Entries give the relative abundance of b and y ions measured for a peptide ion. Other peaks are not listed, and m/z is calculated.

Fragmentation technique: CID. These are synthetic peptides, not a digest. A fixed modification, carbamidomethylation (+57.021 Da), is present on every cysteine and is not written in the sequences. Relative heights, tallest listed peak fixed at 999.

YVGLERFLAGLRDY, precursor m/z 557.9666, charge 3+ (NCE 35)
-----
(263.139 50) "b2"
(489.774 20) "b8^2+"
(525.293 30) "b9^2+"
(620.328 50) "y10^2+"
(623.315 40) "y5"
(694.352 60) "y6"
(705.380 999) "y12^2+"
(754.915 20) "y13^2+"
-----

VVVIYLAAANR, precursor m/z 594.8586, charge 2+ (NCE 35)
-----
(175.119 20) "y1"
(199.144 200) "b2"
(289.162 310) "y2"
(298.213 240) "b3"
(360.199 659) "y3"
(389.714 20) "y7^2+"
(411.297 250) "b4"
(431.236 999) "y4"
(446.256 40) "y8^2+"
(495.790 160) "y9^2+"
(502.273 569) "y5"
(545.324 529) "y10^2+"
(574.360 330) "b5"
(615.357 470) "y6"
(687.444 559) "b6"
(758.481 789) "b7"
(778.421 659) "y7"
(829.518 619) "b8"
(891.505 310) "y8"
(900.555 509) "b9"
(990.573 809) "y9"
(1014.598 90) "b10"
(1089.641 100) "y10"
-----

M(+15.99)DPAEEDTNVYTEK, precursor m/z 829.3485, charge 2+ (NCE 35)
-----
(263.070 40) "b2"
(276.155 10) "y2"
(360.122 20) "b3"
(377.203 120) "y3"
(431.159 40) "b4"
(540.266 330) "y4"
(560.202 170) "b5"
(639.335 60) "y5"
(689.245 210) "b6"
(698.317 999) "y12^2+"
(753.378 40) "y6"
(804.272 60) "b7"
(854.425 120) "y7"
(905.319 40) "b8"
(969.452 220) "y8"
(1019.362 40) "b9"
(1098.495 350) "y9"
(1118.431 200) "b10"
(1227.538 170) "y10"
(1281.494 100) "b11"
(1298.575 20) "y11"
(1382.542 20) "b12"
(1395.627 240) "y12"
(1510.654 10) "y13"
(1511.584 30) "b13"
-----

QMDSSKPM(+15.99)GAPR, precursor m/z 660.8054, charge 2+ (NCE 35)
-----
(260.106 21) "b2"
(272.172 83) "y2"
(375.133 62) "b3"
(400.230 83) "y4"
(430.226 21) "y8^2+"
(462.165 21) "b4"
(473.742 291) "y9^2+"
(489.705 62) "b9^2+"
(531.256 270) "y10^2+"
(547.266 21) "y5"
(549.197 42) "b5"
(596.776 83) "y11^2+"
(644.318 999) "y6"
(677.292 62) "b6"
(772.413 125) "y7"
(859.445 83) "y8"
(946.477 208) "y9"
(1049.439 21) "b10"
(1061.504 146) "y10"
-----

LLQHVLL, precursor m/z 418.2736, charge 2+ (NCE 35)
-----
(132.102 270) "y1"
(227.175 240) "b2"
(245.186 200) "y2"
(296.184 60) "b5^2+"
(305.190 60) "y5^2+"
(344.254 80) "y3"
(352.726 739) "b6^2+"
(355.234 70) "b3"
(361.732 250) "y6^2+"
(481.313 50) "y4"
(492.293 50) "b4"
(591.361 360) "b5"
(609.372 480) "y5"
(704.445 999) "b6"
(722.456 90) "y6"
-----

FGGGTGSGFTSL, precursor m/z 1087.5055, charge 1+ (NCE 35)
-----
(477.209 32) "b6"
(524.271 64) "y5"
(564.241 161) "b7"
(611.304 226) "y6"
(621.263 129) "b8"
(668.325 612) "y7"
(768.331 451) "b9"
(769.373 322) "y8"
(826.394 387) "y9"
(869.379 644) "b10"
(883.416 999) "y10"
(940.437 226) "y11"
(956.411 935) "b11"
-----

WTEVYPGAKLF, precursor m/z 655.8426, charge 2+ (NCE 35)
-----
(279.170 40) "y2"
(288.134 80) "b2"
(316.692 10) "y6^2+"
(398.224 20) "y7^2+"
(407.265 90) "y3"
(417.177 100) "b3"
(447.758 10) "y8^2+"
(516.245 190) "b4"
(516.761 70) "b9^2+"
(535.324 50) "y5"
(562.803 30) "y10^2+"
(573.303 290) "b10^2+"
(632.377 999) "y6"
(679.309 210) "b5"
(776.361 20) "b6"
(795.440 410) "y7"
(833.383 20) "b7"
(894.508 120) "y8"
(904.420 60) "b8"
(1023.551 230) "y9"
(1032.515 70) "b9"
(1124.599 30) "y10"
(1145.599 50) "b10"
-----

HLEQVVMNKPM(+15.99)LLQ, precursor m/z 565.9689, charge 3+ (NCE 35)
-----
(260.160 40) "y2"
(304.164 20) "b5^2+"
(353.698 150) "b6^2+"
(373.245 20) "y3"
(419.218 60) "b7^2+"
(430.239 20) "y7^2+"
(476.239 20) "b8^2+"
(495.759 120) "y8^2+"
(508.251 70) "b4"
(540.287 110) "b9^2+"
(545.293 70) "y9^2+"
(607.320 250) "b5"
(617.333 140) "y5"
(662.331 70) "b11^2+"
(706.388 350) "b6"
(718.873 420) "b12^2+"
(745.428 30) "y6"
(775.415 999) "b13^2+"
(837.429 90) "b7"
(859.471 110) "y7"
(951.472 80) "b8"
(990.511 110) "y8"
-----

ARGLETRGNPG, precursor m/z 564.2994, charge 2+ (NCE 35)
-----
(173.092 440) "y2"
(228.146 180) "b2"
(285.167 40) "b3"
(287.135 20) "y3"
(314.674 20) "b6^2+"
(344.156 20) "y4"
(365.678 20) "y7^2+"
(392.725 270) "b7^2+"
(398.251 120) "b4"
(421.236 90) "b8^2+"
(422.220 20) "y8^2+"
(478.257 709) "b9^2+"
(500.258 60) "y5"
(526.783 330) "b10^2+"
(527.294 969) "b5"
(528.781 120) "y10^2+"
(601.305 999) "y6"
(628.341 40) "b6"
(730.348 120) "y7"
(784.442 20) "b7"
(841.464 20) "b8"
(843.432 80) "y8"
(900.453 749) "y9"
(955.507 190) "b9"
-----

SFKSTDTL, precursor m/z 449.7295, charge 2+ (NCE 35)
-----
(132.102 100) "y1"
(225.621 50) "b4^2+"
(233.150 150) "y2"
(235.108 360) "b2"
(332.679 40) "y6^2+"
(333.658 20) "b6^2+"
(348.177 100) "y3"
(363.203 90) "b3"
(384.182 569) "b7^2+"
(406.213 230) "y7^2+"
(450.235 80) "b4"
(536.256 120) "y5"
(551.282 100) "b5"
(664.351 999) "y6"
(666.309 210) "b6"
(767.357 669) "b7"
(811.420 20) "y7"
-----

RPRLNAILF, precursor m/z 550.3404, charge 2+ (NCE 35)
-----
(166.086 100) "y1"
(254.161 120) "b2"
(279.170 100) "y2"
(319.198 60) "b5^2+"
(354.717 190) "b6^2+"
(392.254 10) "y3"
(410.262 90) "b3"
(411.259 400) "b7^2+"
(423.763 50) "y7^2+"
(463.292 10) "y4"
(467.801 999) "b8^2+"
(472.290 20) "y8^2+"
(523.346 60) "b4"
(637.389 20) "b5"
(690.419 20) "y6"
(708.426 30) "b6"
(821.510 80) "b7"
(846.520 190) "y7"
(934.594 120) "b8"
(943.572 140) "y8"
-----

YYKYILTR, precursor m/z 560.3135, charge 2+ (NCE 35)
-----
(175.119 190) "y1"
(276.167 80) "y2"
(309.650 40) "b4^2+"
(327.134 120) "b2"
(333.203 30) "y5^2+"
(366.192 40) "b5^2+"
(389.251 210) "y3"
(397.250 390) "y6^2+"
(422.734 80) "b6^2+"
(455.229 230) "b3"
(473.258 70) "b7^2+"
(478.782 220) "y7^2+"
(502.335 490) "y4"
(618.292 180) "b4"
(665.398 999) "y5"
(731.376 210) "b5"
(793.493 569) "y6"
(844.460 60) "b6"
(945.508 140) "b7"
(956.556 20) "y7"
-----